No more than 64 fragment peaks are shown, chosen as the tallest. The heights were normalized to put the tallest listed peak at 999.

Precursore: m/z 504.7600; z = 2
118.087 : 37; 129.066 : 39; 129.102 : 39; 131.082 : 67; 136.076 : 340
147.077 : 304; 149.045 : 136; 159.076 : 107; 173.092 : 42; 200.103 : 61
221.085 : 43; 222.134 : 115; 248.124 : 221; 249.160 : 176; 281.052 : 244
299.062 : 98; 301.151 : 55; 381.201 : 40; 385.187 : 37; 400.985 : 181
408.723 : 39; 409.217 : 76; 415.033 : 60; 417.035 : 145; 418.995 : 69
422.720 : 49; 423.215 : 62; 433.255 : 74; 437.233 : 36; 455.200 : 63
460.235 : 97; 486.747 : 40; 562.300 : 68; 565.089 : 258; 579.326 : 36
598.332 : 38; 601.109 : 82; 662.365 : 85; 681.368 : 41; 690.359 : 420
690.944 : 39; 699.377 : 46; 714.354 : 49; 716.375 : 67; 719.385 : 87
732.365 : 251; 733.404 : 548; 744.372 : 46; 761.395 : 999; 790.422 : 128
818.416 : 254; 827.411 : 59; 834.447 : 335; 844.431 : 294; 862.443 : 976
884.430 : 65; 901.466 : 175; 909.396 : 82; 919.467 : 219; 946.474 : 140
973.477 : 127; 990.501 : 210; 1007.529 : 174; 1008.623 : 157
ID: YLREQATGA
Confidence in the match: secure
Modified residues: none; Theoretical neutral mass: 1007.5036 Da; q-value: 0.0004; Source protein: Induced myeloid leukemia cell differentiation protein Mcl-1 (MCL1, Q07820); Taxon: Homo sapiens
Annotation:
| m/z | ion |
|---|---|
| 147.077 | y2 |
| 248.124 | y3 |
| 732.365 | y7 |
| 433.255 | b3 |
| 562.300 | b4 |
| 690.359 | b5 |
| 761.395 | b6 |
| 381.201 | b6++ |
| 862.443 | b7 |
| 919.467 | b8 |
| 460.235 | b8++ |
| 129.066 | y2-H2O |
| 301.151 | y4-H2O |
| 714.354 | y7-H2O |
| 744.372 | b6-NH3 |
| 844.431 | b7-H2O |
| 422.720 | b7-H2O++ |
| 423.215 | b7-NH3++ |
| 249.160 | a2 |
| 662.365 | a5 |
| 733.404 | a6 |
| 834.447 | a7 |
| 131.082 | internal TG-CO |
| 159.076 | internal TG |
| 173.092 | internal AT |
| 200.103 | internal QA |
| 136.076 | immonium Y |

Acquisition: The specimen is from Homo sapiens. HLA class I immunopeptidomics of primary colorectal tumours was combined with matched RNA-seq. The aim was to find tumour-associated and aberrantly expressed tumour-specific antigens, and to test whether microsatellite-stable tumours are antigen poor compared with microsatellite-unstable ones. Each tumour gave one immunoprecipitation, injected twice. Sample conditions: material: primary tumor tissue (colon); clinical group: colorectal adenocarcinoma; extract: HLA class I peptides (W6/32 immunoprecipitation). No protease step here; the peptides were measured undigested. Which instrument? Orbitrap Ascend.